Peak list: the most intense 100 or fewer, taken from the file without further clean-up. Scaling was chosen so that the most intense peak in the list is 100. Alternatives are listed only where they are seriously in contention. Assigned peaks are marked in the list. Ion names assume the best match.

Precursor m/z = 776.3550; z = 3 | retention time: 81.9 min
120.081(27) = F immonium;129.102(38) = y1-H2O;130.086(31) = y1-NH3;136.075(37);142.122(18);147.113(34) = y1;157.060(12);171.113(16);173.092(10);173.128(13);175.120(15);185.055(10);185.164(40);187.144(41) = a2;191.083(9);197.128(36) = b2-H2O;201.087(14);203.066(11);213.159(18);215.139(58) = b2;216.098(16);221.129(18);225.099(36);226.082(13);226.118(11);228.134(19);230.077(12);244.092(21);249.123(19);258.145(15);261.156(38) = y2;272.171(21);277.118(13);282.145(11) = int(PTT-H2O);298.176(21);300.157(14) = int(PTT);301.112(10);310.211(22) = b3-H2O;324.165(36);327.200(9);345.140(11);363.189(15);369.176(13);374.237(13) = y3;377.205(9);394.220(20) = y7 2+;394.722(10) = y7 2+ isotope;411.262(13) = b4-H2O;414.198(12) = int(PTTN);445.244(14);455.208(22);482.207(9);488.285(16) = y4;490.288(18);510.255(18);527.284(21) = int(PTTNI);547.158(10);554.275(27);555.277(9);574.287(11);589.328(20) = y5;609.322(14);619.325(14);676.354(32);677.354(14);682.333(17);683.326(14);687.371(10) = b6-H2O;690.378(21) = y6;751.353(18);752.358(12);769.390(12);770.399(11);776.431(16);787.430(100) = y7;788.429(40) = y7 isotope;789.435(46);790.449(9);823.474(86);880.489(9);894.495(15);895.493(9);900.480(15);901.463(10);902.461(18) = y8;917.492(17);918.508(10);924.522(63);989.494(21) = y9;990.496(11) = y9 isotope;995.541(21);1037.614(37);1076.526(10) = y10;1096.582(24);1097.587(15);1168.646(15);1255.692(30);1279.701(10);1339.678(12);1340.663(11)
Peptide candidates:
- ITLTFESDDNDSSDPTTNINK (very high)
Chemical formula: C96H151N25O42; Calculated mass: 2326.0448 Da; Error: -0.7 ppm; Share of listed intensity explained: 35%; Neutral mass: 2326.043 Da

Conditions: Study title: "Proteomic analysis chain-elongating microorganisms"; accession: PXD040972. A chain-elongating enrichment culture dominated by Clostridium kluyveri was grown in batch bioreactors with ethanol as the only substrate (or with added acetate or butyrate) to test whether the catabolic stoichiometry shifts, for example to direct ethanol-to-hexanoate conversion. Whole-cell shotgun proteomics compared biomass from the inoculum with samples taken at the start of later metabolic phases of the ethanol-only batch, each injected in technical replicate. Experimental condition: organism: Clostridium kluyveri-dominated enrichment culture; material: cell pellet; medium: mineral medium. Peptides were produced with trypsin as the protease. Which instrument and fragmentation? Q Exactive and HCD.